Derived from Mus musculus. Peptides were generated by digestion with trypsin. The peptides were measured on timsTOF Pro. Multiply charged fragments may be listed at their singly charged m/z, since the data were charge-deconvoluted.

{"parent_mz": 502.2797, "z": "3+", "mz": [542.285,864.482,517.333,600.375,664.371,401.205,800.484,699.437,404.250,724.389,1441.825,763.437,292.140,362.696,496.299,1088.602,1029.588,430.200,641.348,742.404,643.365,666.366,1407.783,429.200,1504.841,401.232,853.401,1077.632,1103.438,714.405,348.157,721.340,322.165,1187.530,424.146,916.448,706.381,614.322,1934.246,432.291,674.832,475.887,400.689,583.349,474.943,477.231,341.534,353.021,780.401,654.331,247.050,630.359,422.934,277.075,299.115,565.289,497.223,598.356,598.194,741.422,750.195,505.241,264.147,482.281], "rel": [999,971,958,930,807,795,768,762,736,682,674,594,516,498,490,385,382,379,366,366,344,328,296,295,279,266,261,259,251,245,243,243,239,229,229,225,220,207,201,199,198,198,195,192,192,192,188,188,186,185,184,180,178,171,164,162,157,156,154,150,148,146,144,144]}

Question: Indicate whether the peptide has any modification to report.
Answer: Yes, it bears oxidation on M9.

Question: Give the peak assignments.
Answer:
* 404.250 = y4
* 517.333 = y5 +L
* 664.371 = y6 +M(+15.99)
* 763.437 = y7 +V
* 864.482 = y8 +T
* 482.281 = y9(2+) +V
* 1407.783 = y13
* 292.140 = b3 +PGH
* 429.200 = b4 +H
* 542.285 = b5 +L
* 641.348 = b6 +V
* 742.404 = b7 +T
* 600.375 = y6-64
* 699.437 = y7-64
* 800.484 = y8-64
* 598.356 = y11-18(2+)
* 724.389 = b7-18
* 362.696 = b7-18(2+)
* 614.322 = b12-18(2+)
* 264.147 = a3
* 401.205 = a4
* 714.405 = a7
* 348.157 = int. TVM(+15.99)

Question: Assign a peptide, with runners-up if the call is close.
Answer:
1) PGHHLVTVM(+15.99)LSGIK (prob. 0.99)

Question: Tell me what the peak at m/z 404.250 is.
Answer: The ion y4 accounts for m/z 404.250: the last 4 residues (SGIK), charge 1+.